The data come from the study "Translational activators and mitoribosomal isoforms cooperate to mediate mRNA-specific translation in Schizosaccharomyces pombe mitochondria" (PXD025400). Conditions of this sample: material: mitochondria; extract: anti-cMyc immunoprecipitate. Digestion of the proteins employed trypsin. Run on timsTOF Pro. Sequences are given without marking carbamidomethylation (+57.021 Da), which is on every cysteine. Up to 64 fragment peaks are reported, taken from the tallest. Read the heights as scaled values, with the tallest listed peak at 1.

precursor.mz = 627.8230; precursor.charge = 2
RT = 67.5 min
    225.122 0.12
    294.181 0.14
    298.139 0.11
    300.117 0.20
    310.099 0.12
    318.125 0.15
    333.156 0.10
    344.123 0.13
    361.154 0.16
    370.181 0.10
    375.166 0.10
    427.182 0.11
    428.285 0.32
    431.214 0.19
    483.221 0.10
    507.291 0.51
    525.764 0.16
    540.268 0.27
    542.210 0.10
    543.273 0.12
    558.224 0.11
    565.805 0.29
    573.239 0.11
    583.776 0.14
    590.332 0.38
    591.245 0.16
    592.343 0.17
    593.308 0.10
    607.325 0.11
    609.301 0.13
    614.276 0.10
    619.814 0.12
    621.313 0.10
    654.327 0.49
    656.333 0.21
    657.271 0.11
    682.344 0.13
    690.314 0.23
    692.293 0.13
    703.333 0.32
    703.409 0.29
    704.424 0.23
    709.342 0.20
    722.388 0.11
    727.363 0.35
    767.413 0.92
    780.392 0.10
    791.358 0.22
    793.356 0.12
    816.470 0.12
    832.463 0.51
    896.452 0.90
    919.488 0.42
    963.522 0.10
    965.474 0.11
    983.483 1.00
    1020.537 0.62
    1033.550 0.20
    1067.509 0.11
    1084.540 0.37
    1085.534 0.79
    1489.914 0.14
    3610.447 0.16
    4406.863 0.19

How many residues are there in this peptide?
The peptide is 11 residues long.

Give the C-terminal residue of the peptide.
Lysine, K.

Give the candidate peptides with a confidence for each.
AVTSEIM(+15.99)NVFK
Posterior probability: 99%
Next best: none found

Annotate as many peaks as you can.
983.483 y8 | 767.413 y6 | 896.452 y7 | 1020.537 y9-CH4SO | 507.291 y4 | 654.327 y5 | 919.488 y8-CH4SO | 590.332 y5-CH4SO | 1084.540 y9 | 703.409 y6-CH4SO | 431.214 int(TSEI) | 361.154 int(M(+15.99)NV) | 294.181 y2 | 965.474 y8-H2O | 1067.509 y9-NH3 | 375.166 int(IM(+15.99)N)

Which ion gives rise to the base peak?
The signal at m/z 983.483 corresponds to y8, namely the last 8 residues (SEIMNVFK), charge 1+.